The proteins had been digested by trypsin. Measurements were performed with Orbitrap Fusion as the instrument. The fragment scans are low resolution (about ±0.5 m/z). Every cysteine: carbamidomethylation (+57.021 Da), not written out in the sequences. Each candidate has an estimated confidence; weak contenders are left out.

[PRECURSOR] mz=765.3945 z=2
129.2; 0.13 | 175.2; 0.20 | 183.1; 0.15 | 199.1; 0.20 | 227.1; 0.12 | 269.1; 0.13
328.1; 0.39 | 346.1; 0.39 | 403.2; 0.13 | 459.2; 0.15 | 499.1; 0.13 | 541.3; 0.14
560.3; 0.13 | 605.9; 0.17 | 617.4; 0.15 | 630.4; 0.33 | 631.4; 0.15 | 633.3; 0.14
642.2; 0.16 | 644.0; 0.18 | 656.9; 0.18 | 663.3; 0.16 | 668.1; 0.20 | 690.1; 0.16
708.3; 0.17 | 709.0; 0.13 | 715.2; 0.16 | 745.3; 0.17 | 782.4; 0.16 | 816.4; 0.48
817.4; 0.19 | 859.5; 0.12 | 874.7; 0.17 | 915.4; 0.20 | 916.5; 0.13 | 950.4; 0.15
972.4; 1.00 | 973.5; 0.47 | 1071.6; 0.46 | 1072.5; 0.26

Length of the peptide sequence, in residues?
Number of residues: 14.

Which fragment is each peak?
  175.2 y1
  199.1 b2-H2O
  328.1 b3-H2O
  346.1 b3
  403.2 y3
  459.2 b4
  541.3 b5-NH3
  630.4 y5
  631.4 y5 isotope
  708.3 y13++
  745.3 y6
  816.4 y7
  817.4 y7 isotope
  915.4 y8
  916.5 y8 isotope
  972.4 y9
  973.5 y9 isotope
  1071.6 y10
  1072.5 y10 isotope

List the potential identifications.
DTELVGVADINVER (prob. 99%)

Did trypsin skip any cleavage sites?
Count: 0.